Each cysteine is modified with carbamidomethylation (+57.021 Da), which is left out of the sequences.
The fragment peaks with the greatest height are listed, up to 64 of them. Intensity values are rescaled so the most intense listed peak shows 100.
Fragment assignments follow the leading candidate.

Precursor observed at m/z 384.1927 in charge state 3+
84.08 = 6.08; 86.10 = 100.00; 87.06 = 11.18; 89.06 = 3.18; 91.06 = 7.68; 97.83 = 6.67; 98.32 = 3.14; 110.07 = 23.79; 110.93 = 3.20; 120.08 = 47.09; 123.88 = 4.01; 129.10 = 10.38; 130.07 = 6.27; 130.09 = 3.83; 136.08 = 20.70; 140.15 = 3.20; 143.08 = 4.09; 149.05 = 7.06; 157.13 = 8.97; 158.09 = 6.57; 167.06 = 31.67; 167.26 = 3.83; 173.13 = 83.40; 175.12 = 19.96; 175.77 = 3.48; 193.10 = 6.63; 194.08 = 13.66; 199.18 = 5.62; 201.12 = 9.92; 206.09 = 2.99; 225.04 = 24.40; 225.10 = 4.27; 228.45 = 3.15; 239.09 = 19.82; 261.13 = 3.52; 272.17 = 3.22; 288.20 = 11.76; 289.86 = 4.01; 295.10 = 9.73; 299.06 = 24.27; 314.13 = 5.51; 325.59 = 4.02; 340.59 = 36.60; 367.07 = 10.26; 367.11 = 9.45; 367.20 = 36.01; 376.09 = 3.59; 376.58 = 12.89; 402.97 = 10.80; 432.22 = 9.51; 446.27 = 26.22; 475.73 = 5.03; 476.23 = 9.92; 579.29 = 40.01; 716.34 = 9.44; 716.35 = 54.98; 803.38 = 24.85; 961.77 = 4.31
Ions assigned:
mz,ion
86.10,immonium L/I
173.13,a2
716.35,y5
120.08,immonium F
579.29,y4
803.38,y6
110.07,immonium H
175.12,y1
201.12,b2
432.22,y3
158.09,y1-NH3
475.73,y7++
225.10,int. SH
Top candidate: SIFSHFQER
Probability: 0.99
Alternatives: none close
Modified residues: none | Formula: C52H75N15O15 | Explained intensity: 48% | Bonds covered: 6 of 8 | Neutral mass: 1149.556 Da | Order not shown by the fragments: S1-I2, Q7-E8

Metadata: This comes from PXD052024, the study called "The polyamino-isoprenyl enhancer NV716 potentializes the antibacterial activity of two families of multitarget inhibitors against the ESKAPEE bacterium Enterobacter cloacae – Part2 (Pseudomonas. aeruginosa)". The material is from Pseudomonas aeruginosa BWHPSA046. Conditions of this sample: strain: PAO1; material: total cell lysate; extract: streptavidin enrichment of desthiobiotin-clicked proteins. enzyme=trypsin. The peptides were measured on Q Exactive Plus. Peaks come from MaxQuant's processed lists, in which most multiply charged fragments are given as 1+.